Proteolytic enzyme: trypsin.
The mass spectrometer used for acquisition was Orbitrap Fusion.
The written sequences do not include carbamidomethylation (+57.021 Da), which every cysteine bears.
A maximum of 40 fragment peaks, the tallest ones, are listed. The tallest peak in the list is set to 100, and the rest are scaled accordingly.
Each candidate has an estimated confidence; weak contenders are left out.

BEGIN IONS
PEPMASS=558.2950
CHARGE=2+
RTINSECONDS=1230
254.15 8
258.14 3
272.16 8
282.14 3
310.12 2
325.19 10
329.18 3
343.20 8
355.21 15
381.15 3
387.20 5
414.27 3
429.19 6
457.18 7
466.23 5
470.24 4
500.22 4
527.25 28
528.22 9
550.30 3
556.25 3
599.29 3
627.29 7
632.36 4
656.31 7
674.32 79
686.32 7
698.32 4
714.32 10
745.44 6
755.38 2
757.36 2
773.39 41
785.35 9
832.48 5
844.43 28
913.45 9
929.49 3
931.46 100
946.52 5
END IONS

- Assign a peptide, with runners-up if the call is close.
  AISAVFGDHAK (99%)

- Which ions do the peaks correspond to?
  254.15 is b3-H2O; 258.14 is internal SAV; 272.16 is b3; 310.12 is internal GDH; 325.19 is b4-H2O; 343.20 is b4; 355.21 is y3; 381.15 is internal GDHA; 387.20 is y7^2; 457.18 is internal FGDH; 466.23 is y9^2; 470.24 is y4; 527.25 is y5; 656.31 is y6-H2O; 674.32 is y6; 755.38 is y7-H2O; 773.39 is y7; 844.43 is y8; 913.45 is y9-H2O; 931.46 is y9